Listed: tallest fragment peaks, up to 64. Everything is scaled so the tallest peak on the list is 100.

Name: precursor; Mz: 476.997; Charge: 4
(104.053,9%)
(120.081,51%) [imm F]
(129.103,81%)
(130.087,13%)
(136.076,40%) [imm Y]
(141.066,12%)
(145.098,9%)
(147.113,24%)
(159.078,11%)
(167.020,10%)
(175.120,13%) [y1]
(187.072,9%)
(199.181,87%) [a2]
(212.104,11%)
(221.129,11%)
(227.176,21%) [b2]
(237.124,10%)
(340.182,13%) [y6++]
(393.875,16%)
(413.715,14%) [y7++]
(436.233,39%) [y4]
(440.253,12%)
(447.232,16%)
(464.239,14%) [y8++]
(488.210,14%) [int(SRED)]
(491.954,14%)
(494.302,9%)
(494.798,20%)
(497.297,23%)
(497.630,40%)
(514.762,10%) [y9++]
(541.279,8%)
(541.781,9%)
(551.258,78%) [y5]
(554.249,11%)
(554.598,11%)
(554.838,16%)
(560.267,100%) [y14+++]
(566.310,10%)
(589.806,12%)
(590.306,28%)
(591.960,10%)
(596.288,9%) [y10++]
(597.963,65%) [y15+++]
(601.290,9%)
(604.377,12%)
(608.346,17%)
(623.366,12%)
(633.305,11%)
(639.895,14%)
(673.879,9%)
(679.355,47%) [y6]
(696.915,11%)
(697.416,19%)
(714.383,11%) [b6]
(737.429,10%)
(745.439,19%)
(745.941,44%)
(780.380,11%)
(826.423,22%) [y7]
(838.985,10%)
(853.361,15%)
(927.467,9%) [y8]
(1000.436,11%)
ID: LISREDYTTFKDGGFR, probability 99%
Formula: C85H129N23O27
Monoisotopic mass: 1903.9428 Da
Matched intensity: 48%
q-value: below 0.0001
Source protein: Cupin type-2 domain-containing protein (DVU_1241, Q72CP2)
Residues: 3-18
Species: Nitratidesulfovibrio vulgaris
Order not shown by the fragments: S3-D6, G13-F15

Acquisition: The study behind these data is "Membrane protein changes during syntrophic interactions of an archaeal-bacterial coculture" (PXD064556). Species in the dataset: Nitratidesulfovibrio vulgaris str. Hildenborough and Methanococcus maripaludis S2. Conditions of this sample: material: whole cells; medium: CCMA medium, anaerobic, 37 °C; time: stationary phase. Proteins were digested with trypsin. How were the spectra acquired? On Orbitrap Exploris 480, using HCD.